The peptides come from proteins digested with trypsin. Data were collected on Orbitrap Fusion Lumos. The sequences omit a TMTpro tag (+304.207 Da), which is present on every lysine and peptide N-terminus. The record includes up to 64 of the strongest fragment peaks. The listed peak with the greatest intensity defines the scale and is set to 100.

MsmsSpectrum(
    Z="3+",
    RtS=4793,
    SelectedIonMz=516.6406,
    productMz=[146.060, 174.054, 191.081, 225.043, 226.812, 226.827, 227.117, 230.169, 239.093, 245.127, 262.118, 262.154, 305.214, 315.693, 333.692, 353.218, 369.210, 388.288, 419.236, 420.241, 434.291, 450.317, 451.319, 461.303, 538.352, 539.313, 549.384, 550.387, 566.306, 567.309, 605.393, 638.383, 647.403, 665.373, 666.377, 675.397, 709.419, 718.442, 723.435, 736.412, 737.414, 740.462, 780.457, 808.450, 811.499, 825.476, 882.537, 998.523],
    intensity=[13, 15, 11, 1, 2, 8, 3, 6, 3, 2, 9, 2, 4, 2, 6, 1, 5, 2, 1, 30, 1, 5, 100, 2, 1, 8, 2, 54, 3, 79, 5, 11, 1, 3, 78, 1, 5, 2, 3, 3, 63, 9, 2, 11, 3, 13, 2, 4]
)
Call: DFVAAW[+3.9949]VK
P(correct): 90%
Other possibilities: nothing close
Formula: C61[13C]14H116N12[15N]4O18 | Precursor mass error: -0.3 ppm | Bonds covered: 7 of 7 | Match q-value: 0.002 | Neutral mass: 1546.900 Da | Stretches of unproven order: none
Peak annotations:
  451.319 y1
  567.309 b2
  666.377 b3
  737.414 b4
  550.387 y2
  420.241 b1
  808.450 b5
  638.383 a3
  262.118 int. AW[+3.9949]
  740.462 y3
  539.313 a2
  709.419 a4
  305.214 tag ion
  998.523 b6
  723.435 y3-NH3
  811.499 y4
  882.537 y5
  780.457 a5
  434.291 y1-NH3